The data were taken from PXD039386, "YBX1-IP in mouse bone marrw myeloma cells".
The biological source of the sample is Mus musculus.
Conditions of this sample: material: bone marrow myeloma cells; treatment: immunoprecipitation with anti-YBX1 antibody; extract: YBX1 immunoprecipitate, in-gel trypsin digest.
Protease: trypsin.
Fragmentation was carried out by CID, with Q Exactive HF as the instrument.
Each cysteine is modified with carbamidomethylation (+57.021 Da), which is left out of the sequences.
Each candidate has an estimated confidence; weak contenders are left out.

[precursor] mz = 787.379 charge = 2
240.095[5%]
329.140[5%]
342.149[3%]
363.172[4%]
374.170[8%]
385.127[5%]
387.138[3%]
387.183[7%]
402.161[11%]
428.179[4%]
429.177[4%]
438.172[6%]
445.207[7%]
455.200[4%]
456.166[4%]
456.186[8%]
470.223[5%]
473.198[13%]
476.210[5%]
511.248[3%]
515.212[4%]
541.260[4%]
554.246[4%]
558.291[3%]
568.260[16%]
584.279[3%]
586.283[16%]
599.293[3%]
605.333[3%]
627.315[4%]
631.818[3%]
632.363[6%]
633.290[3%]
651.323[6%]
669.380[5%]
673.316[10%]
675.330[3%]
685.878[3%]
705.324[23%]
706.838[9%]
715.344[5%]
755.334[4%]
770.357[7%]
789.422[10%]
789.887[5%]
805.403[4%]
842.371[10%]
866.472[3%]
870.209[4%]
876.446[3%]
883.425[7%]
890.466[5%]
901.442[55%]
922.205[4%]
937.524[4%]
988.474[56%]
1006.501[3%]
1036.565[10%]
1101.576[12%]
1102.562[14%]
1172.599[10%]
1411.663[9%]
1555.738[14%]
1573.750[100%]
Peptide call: GSQEALSPVHYEEK, high, 99%
Modifications: none; Share of listed intensity explained: 67%; Cleavages seen: 9 of 13; Protein: Amine oxidase [flavin-containing] A (Maoa, Q64133); Protein positions: 382-395; Precursor neutral mass: 1572.743 Da; Residues whose order the peaks leave open: G1-S2, Y11-K14
Assigned peaks: 374.170 -> a4 | 387.183 -> y3-H2O | 402.161 -> b4 | 445.207 -> a5 | 456.166 -> b5-NH3 | 473.198 -> b5 | 558.291 -> a6 | 568.260 -> y4 | 586.283 -> b6 | 651.323 -> y11^2+ | 673.316 -> b7 | 705.324 -> y5 | 706.838 -> y12-NH3^2+ | 715.344 -> y12^2+ | 755.334 -> internal PVHYEE | 770.357 -> b8 | 883.425 -> y7-H2O | 901.442 -> y7 | 988.474 -> y8 | 1006.501 -> b10 | 1101.576 -> y9 | 1172.599 -> y10 | 1411.663 -> y12-H2O | 1573.750 -> precursor